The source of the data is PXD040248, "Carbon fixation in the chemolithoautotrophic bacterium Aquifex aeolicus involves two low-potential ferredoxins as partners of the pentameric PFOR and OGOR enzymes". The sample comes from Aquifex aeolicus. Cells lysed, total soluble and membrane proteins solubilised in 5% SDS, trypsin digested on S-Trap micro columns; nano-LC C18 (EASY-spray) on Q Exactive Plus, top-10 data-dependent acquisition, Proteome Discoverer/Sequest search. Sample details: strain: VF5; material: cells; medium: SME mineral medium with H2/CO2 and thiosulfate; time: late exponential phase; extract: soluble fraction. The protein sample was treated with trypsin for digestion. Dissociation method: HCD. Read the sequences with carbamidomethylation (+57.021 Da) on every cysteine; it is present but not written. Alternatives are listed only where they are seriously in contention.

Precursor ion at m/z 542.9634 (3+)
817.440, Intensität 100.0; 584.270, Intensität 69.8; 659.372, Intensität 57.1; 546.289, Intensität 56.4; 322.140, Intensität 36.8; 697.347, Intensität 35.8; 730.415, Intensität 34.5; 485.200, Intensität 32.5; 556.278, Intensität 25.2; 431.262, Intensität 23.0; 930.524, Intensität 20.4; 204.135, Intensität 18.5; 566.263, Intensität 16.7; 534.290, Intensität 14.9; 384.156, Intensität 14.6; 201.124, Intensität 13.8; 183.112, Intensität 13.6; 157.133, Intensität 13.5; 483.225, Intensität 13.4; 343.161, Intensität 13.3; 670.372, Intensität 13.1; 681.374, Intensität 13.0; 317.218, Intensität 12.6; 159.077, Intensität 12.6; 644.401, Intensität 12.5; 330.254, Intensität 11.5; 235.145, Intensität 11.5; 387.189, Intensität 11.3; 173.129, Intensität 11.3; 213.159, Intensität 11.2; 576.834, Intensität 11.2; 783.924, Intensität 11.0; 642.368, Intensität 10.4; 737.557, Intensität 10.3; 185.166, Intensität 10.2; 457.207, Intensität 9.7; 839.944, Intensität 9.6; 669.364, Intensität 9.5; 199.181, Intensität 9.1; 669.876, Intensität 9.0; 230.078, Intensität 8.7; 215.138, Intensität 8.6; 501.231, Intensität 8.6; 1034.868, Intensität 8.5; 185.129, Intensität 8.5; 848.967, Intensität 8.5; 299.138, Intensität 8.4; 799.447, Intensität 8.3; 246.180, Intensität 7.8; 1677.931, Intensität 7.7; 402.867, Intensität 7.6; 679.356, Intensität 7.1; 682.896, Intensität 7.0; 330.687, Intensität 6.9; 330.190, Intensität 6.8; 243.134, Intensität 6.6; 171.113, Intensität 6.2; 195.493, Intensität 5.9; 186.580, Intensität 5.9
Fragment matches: 204.135 (y2 +GK) | 317.218 (y3 +L) | 431.262 (y4 +N) | 546.289 (y5 +D) | 659.372 (y6 +I) | 330.190 (y6²⁺) | 730.415 (y7 +A) | 817.440 (y8 +S) | 930.524 (y9 +I) | 159.077 (b2 +TG) | 322.140 (b3 +Y) | 485.200 (b4 +Y) | 584.270 (b5 +V) | 566.263 (b5-H2O) | 457.207 (a4) | 556.278 (a5) | 157.133 (internal AI-CO) | 171.113 (internal LG) | 173.129 (internal IS-CO) | 183.112 (internal IS-H2O) | 185.129 (internal AI) | 185.166 (internal VI-CO) | 201.124 (internal IS) | 213.159 (internal VI) | 230.078 (internal DN) | 343.161 (internal IDN) | 384.156 (internal GYY) | 387.189 (internal SAID) | 483.225 (internal GYYV)
Candidate: TGYYVIISAIDNLGK
How sure: almost certain
Competing matches: none
Modified residues: none
Matched intensity: 69%
Cleavages seen: 12 of 14
Taxon: Aquifex aeolicus
Stretches of unproven order: T1-G2, G14-K15